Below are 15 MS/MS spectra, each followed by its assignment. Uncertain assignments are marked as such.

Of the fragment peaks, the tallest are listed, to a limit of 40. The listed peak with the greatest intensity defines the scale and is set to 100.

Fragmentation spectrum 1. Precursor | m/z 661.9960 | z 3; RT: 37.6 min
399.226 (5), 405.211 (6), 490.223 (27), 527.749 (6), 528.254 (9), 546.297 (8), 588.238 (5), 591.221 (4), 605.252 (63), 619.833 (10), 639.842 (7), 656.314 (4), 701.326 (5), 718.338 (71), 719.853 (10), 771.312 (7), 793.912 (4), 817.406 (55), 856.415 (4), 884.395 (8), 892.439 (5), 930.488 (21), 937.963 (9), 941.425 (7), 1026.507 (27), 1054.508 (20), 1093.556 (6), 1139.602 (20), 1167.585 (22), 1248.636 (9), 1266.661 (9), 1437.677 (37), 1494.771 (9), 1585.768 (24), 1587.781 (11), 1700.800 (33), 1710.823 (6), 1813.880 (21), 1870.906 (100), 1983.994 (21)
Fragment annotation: 490.223 -> y4, 605.252 -> y5 +D, 718.338 -> y6 +L, 817.406 -> y7 +V, 930.488 -> y8 +L, 1093.556 -> y9 +Y, 639.842 -> y10 2+ +K[Carbamidomethyl], 719.853 -> y11 2+ +C[Carbamidomethyl], 1585.768 -> y12 +F, 1700.800 -> y13 +D, 1813.880 -> y14 +L, 1870.906 -> y15 +G, 399.226 -> b4, 546.297 -> b5 +F, 1054.508 -> b8 +C[Carbamidomethyl]K[Carbamidomethyl]Y, 527.749 -> b8 2+, 1167.585 -> b9 +L, 1266.661 -> b10 +V, 1494.771 -> b12 +LD, 1248.636 -> b10-H2O, 1026.507 -> a8, 1139.602 -> a9, 656.314 -> p-NH3 3+, 1983.994 -> p
Putative peptide: IGLDFC[Carbamidomethyl]K[Carbamidomethyl]YLVLDEADR (fairly confident, 90%)
Intensity explained: 81%

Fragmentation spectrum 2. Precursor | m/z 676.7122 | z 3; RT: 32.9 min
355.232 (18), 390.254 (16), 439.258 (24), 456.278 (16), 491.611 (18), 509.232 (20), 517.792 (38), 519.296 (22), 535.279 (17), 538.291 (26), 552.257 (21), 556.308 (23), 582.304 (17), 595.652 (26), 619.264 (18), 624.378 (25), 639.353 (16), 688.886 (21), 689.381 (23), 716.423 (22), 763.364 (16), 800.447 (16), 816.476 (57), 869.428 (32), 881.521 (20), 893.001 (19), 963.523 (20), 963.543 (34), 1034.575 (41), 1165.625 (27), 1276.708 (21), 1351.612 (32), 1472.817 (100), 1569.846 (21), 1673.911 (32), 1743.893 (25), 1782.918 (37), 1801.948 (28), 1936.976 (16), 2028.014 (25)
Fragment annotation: 816.476 -> y7, 963.543 -> y8 +F, 1034.575 -> y9 +A, 517.792 -> y9 2+, 582.304 -> y10 2+ +E, 1276.708 -> y11 +L, 1472.817 -> y13 +PV, 1673.911 -> y15 +SN, 1801.948 -> y16 +Q, 355.232 -> b3 +LLQ, 556.308 -> b5 +SN, 1569.846 -> y14-NH3, 538.291 -> b5-H2O, 439.258 -> internal PVLE
Putative peptide: LLQSNPVLEAFGNAK[Carbamidomethyl]TLR (doubtful, 30%); alternatively LLQSNPVLEAFGNAK[Carbamidomethyl]TIR (doubtful, 5%)

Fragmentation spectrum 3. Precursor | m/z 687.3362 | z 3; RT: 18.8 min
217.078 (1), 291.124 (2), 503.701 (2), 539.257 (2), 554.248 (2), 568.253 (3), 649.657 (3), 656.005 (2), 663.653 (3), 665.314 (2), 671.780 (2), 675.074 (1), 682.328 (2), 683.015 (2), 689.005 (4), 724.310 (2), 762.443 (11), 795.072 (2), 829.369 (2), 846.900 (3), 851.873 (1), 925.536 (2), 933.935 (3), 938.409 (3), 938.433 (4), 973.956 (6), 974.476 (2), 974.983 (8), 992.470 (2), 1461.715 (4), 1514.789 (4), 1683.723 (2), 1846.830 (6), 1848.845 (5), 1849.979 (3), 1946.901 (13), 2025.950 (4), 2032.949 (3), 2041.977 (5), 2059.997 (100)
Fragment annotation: 682.328 -> y12 2+, 1946.901 -> y18, 973.956 -> y18 2+, 568.253 -> b11 2+, 1683.723 -> b16-H2O, 2059.997 -> p
Putative peptide: IVS[Dehydrated]SNDVGHDEYSTQSLVK (doubtful, 10%); alternatively IVSS[Dehydrated]NDVGHDEYSTQSLVK (doubtful, 10%); alternatively IVSSND[Dehydrated]VGHDEYSTQSLVK (doubtful, 10%)

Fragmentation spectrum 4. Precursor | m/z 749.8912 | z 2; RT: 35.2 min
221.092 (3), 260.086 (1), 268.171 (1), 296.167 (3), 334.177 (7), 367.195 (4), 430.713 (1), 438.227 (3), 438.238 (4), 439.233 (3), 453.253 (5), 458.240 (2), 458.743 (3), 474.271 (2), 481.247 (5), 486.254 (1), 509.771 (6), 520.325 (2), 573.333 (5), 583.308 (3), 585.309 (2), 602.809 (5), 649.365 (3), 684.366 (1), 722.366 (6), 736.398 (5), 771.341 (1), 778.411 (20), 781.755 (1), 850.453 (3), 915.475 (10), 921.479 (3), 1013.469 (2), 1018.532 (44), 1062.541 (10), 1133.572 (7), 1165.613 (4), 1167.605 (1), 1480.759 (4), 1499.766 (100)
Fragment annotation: 474.271 -> y3 +E[Carbamidomethyl]LR, 573.333 -> y4 +V, 736.398 -> y5 +Y, 850.453 -> y6 +N, 921.479 -> y7 +A, 1018.532 -> y8 +P, 509.771 -> y8 2+, 1165.613 -> y9 +F, 583.308 -> y9 2+, 221.092 -> b2 +YG, 334.177 -> b3 +L, 481.247 -> b4 +F, 453.253 -> a4
Putative peptide: YGLFPANYVE[Carbamidomethyl]LR (leaning, 70%)

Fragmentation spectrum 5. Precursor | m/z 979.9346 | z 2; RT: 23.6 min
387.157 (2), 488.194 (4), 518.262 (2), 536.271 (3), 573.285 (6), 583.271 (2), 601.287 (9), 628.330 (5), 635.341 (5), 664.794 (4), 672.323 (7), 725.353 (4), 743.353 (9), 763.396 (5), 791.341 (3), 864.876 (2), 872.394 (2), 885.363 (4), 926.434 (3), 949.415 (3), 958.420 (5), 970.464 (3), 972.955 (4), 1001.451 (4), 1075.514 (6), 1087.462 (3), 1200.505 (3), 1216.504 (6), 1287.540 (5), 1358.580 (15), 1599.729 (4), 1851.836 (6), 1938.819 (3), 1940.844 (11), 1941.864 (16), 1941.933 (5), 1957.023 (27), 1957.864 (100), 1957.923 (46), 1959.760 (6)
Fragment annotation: 958.420 -> y7, 1087.462 -> y8 +E, 1216.504 -> y9 +E, 1287.540 -> y10 +A, 1358.580 -> y11 +A, 1599.729 -> y13 +QI, 864.876 -> y14 2+ +E, 488.194 -> b4, 601.287 -> b5 +I, 672.323 -> b6 +A, 743.353 -> b7 +A, 872.394 -> b8 +E, 1001.451 -> b9 +E, 583.271 -> b5-H2O, 725.353 -> b7-H2O
Putative peptide: TEEQIAAEEAW[Dioxidation]YETEK (leaning, 80%)

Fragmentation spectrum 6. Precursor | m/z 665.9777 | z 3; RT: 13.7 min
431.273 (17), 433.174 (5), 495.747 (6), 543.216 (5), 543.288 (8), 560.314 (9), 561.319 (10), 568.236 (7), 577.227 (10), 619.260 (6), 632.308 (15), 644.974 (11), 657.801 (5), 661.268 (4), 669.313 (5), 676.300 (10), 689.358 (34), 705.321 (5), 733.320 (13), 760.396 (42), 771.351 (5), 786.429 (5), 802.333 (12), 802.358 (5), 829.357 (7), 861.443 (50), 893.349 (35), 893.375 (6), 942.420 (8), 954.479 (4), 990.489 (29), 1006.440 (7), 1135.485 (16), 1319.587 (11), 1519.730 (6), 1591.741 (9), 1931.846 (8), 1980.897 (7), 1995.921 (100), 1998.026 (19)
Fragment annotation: 431.273 -> y3 +AK[Carbamidomethyl]R, 560.314 -> y4 +E, 689.358 -> y5 +E, 760.396 -> y6 +A, 861.443 -> y7 +T, 990.489 -> y8 +E, 495.747 -> y8 2+, 632.308 -> y10 2+ +C[Carbamidomethyl]L, 1591.741 -> y14, 577.227 -> b5, 676.300 -> b6 +V, 733.320 -> b7 +G, 893.349 -> b8 +C[Carbamidomethyl], 1006.440 -> b9 +L, 1135.485 -> b10 +E, 568.236 -> b10 2+, 543.288 -> y4-NH3, 829.357 -> b8-CH4SO, 705.321 -> a7, 1995.921 -> p
Putative peptide: KM[Oxidation]EDGVGC[Carbamidomethyl]LETAEEAK[Carbamidomethyl]R (leaning, 70%)

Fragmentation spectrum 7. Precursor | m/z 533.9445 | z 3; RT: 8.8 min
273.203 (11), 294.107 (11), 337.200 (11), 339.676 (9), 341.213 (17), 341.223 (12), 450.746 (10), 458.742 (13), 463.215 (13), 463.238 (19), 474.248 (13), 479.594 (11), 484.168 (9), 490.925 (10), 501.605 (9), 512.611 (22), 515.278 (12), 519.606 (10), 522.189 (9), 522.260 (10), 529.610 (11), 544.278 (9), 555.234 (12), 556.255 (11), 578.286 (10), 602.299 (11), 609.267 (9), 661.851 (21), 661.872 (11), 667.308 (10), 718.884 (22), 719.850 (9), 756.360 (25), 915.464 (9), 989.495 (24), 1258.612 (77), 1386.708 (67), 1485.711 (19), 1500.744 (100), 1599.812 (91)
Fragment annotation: 341.223 -> y3 +PPK, 602.299 -> y5 +M[Oxidation]N, 915.464 -> y7 +QK[Carbamidomethyl], 1258.612 -> y10 +DDI, 1386.708 -> y11 +K, 1500.744 -> y12 +N, 555.234 -> b5-NH3, 512.611 -> p-CH4SO 3+, 1599.812 -> p
Putative peptide: VNKDDIQK[Carbamidomethyl]M[Oxidation]NPPK (tentative, 45%)

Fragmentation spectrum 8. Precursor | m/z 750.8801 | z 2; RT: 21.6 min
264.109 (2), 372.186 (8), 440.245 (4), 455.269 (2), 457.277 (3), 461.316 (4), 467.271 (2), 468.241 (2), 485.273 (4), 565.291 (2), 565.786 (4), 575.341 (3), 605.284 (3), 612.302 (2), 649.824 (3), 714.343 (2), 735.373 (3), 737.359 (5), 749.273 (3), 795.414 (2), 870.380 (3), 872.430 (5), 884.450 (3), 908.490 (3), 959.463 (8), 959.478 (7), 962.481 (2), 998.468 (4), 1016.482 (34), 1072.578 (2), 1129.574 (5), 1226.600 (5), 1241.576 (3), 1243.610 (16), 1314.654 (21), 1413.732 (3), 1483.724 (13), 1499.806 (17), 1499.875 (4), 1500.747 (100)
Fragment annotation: 575.341 -> y5, 735.373 -> y6 +C[Carbamidomethyl], 872.430 -> y7 +H, 959.463 -> y8 +S, 1016.482 -> y9 +G, 1129.574 -> y10 +I, 565.291 -> y10 2+, 1243.610 -> y11 +N, 1314.654 -> y12 +A, 1413.732 -> y13 +V, 372.186 -> b4, 485.273 -> b5 +I, 1241.576 -> b12, 998.468 -> y9-H2O, 1226.600 -> y11-NH3, 468.241 -> b5-NH3, 612.302 -> b7-NH3, 457.277 -> a5, 1500.747 -> p
Putative peptide: SVANIGSHC[Carbamidomethyl]DLSLK (confident, 99%)
Intensity explained: 72%

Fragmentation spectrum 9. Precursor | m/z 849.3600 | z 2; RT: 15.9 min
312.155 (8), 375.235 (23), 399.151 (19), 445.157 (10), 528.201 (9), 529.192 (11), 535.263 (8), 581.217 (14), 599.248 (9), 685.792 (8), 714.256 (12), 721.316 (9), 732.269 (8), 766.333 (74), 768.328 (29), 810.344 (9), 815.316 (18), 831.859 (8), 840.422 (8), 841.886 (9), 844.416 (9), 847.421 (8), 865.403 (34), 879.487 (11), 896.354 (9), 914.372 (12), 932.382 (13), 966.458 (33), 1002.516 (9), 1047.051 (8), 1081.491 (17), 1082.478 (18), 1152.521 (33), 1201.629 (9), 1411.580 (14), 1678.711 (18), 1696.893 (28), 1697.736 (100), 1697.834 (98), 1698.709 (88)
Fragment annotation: 375.235 -> y3 +SLR, 535.263 -> y4 +C[Carbamidomethyl], 766.333 -> y6 +GC[Propionamide], 865.403 -> y7 +V, 966.458 -> y8 +T, 1081.491 -> y9 +D, 1152.521 -> y10 +A, 445.157 -> b4, 732.269 -> b7 +TAD, 932.382 -> b9 +TV, 528.201 -> b5-H2O, 714.256 -> b7-H2O, 815.316 -> b8-H2O, 914.372 -> b9-H2O
Putative peptide: EEGETADTVGC[Propionamide]C[Carbamidomethyl]SLR (leaning, 75%)

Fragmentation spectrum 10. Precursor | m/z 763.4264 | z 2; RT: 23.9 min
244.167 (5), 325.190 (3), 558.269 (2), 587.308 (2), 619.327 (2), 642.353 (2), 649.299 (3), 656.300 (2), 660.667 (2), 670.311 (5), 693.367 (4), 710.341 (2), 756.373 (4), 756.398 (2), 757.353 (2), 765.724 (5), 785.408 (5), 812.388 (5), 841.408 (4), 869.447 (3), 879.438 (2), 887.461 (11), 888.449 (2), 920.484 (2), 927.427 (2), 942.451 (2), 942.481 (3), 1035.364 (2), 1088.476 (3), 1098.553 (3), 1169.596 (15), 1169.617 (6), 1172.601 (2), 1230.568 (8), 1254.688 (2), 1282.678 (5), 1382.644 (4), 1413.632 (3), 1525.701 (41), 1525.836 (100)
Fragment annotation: 244.167 -> y2 +PK, 887.461 -> b7, 1098.553 -> b9 +PN, 1169.596 -> b10 +A, 1282.678 -> b11 +I, 656.300 -> b5-NH3, 869.447 -> b7-H2O, 1254.688 -> a11, 1525.836 -> p
Putative peptide: Q[Ammonia-loss]RYEILTPNAIPK (doubtful, 35%)

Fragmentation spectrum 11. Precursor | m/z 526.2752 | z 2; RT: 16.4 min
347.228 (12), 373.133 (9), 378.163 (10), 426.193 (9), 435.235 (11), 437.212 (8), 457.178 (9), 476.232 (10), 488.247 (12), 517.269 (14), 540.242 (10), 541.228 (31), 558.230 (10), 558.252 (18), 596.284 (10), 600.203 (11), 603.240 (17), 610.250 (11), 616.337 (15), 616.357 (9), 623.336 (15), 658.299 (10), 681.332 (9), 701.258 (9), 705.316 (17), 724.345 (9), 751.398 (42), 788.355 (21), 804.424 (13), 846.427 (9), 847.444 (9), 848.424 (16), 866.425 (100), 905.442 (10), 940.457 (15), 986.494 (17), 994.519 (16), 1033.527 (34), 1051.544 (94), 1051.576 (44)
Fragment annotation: 347.228 -> y3 +TVK, 623.336 -> y5 +EF, 751.398 -> y6 +Q, 866.425 -> y7 +D, 994.519 -> y8 +K, 558.252 -> b5, 705.316 -> b6 +F, 905.442 -> b8 +TV, 848.424 -> y7-H2O, 540.242 -> b5-H2O, 541.228 -> b5-NH3, 788.355 -> b7-H2O, 517.269 -> p-H2O 2+, 1051.544 -> p, 373.133 -> internal DQE, 378.163 -> internal EFT
Putative peptide: GKDQEFTVK (confident, 99%)
Intensity explained: 57%

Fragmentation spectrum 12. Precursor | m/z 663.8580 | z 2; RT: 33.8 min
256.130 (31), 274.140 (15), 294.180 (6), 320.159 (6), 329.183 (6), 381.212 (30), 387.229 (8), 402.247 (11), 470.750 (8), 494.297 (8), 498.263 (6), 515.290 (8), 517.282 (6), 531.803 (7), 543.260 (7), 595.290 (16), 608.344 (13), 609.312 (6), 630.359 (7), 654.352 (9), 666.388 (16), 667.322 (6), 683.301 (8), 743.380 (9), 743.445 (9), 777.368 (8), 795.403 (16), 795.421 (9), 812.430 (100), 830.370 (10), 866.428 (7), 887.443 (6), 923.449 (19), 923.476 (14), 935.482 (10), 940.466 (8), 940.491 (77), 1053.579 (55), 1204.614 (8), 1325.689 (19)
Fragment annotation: 294.180 -> y2 +FK, 381.212 -> y3 +S, 494.297 -> y4 +I, 608.344 -> y5 +N, 812.430 -> y7 +FG, 940.491 -> y8 +Q, 470.750 -> y8 2+, 1053.579 -> y9 +L, 274.140 -> b3 +SSV, 387.229 -> b4 +L, 515.290 -> b5 +Q, 795.403 -> y7-NH3, 923.449 -> y8-NH3, 256.130 -> b3-H2O, 498.263 -> b5-NH3
Putative peptide: SSVLQFGNISFK (confident, 99%)
Intensity explained: 64%

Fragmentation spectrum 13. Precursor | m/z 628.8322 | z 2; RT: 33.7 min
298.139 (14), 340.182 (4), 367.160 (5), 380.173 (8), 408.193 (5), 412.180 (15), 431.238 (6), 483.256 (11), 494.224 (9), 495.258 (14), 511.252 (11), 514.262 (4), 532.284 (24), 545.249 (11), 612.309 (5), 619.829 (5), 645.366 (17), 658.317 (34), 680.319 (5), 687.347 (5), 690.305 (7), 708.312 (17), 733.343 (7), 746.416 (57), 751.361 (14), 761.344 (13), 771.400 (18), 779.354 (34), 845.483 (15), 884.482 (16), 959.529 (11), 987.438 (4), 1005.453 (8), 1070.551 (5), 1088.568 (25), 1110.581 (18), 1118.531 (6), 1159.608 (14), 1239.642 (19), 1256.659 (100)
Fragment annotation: 431.238 -> y4, 532.284 -> y5 +T, 645.366 -> y6 +I, 746.416 -> y7 +T, 845.483 -> y8 +V, 959.529 -> y9 +N, 1088.568 -> y10 +E, 1159.608 -> y11 +A, 298.139 -> b3 +PAE, 412.180 -> b4 +N, 511.252 -> b5 +V, 612.309 -> b6 +T, 1070.551 -> y10-H2O, 494.224 -> b5-NH3, 483.256 -> a5, 619.829 -> p-H2O 2+, 1256.659 -> p
Putative peptide: PAENVTITAGQR (confident, 99%)
Intensity explained: 55%

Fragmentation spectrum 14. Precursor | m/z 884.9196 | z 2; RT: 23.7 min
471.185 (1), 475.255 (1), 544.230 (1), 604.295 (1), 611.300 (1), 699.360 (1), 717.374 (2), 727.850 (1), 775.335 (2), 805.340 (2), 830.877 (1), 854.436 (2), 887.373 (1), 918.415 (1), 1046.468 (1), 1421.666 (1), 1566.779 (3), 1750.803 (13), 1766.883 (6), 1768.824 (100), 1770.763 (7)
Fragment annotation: 475.255 -> y4, 604.295 -> y5 +E, 717.374 -> y6 +L, 854.436 -> y7 +H, 1566.779 -> y13, 544.230 -> b5, 699.360 -> y6-H2O, 1768.824 -> p
Putative peptide: SDINNGWQHLEQAEK (fairly confident, 90%)
Intensity explained: 74%

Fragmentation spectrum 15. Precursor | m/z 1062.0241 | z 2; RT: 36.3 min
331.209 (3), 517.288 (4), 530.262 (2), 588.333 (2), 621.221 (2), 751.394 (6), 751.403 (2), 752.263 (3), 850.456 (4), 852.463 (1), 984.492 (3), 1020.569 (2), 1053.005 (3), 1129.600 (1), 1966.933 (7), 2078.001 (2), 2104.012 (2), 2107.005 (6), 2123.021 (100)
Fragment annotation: 331.209 -> y3 +VGR, 517.288 -> y4 +W, 588.333 -> y5 +A, 751.394 -> y6 +Y, 850.456 -> y7 +V, 1020.569 -> y9 +GI, 1966.933 -> y17, 530.262 -> b4, 1053.005 -> p-H2O 2+, 2123.021 -> p
Putative peptide: [Carbamidomethyl]-VPFESEDNQGIVYAWVGR (tentative, 40%)

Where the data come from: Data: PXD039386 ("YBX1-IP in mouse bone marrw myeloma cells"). The sample comes from Mus musculus. Sample conditions: material: bone marrow myeloma cells; treatment: immunoprecipitation with anti-YBX1 antibody; extract: YBX1 immunoprecipitate, in-gel trypsin digest. Peptides were produced with trypsin as the protease. Peptides were fragmented with CID and the spectra were recorded on Q Exactive HF.